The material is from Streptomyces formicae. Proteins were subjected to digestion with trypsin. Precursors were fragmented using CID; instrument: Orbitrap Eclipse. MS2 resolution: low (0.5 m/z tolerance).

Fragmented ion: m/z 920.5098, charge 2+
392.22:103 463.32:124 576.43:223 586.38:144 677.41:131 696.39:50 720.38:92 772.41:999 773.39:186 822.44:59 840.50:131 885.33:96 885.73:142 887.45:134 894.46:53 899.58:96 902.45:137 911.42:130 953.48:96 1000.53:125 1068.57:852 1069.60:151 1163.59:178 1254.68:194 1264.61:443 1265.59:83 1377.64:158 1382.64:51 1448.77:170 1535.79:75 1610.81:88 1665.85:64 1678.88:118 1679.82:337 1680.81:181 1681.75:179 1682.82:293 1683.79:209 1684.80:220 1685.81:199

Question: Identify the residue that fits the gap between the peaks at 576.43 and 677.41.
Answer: The residue matching the gap of 100.98 is threonine (T), residue mass 101.05.

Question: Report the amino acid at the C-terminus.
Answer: The residue is arginine (R).

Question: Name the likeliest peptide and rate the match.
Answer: [TMTpro]-SAITYLDGEQGILR
Conf.: 99%

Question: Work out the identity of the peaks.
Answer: 586.38 y5, 772.41 y7, 887.45 y8, 1000.53 y9, 1163.59 y10, 1264.61 y11, 1377.64 y12, 1448.77 y13, 392.22 b1, 463.32 b2, 576.43 b3, 677.41 b4, 840.50 b5, 953.48 b6, 1068.57 b7, 1254.68 b9, 1382.64 b10, 1665.85 b13, 822.44 b5-H2O, 1535.79 b12-NH3, 911.42 precursor-H2O^2, 773.39 y7+i, 1069.60 b7+i, 1265.59 y11+i

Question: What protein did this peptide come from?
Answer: Citrate synthase (KY5_2891c, A0A291Q874), residues 58 to 71; it is shared, with other genes numbering 1.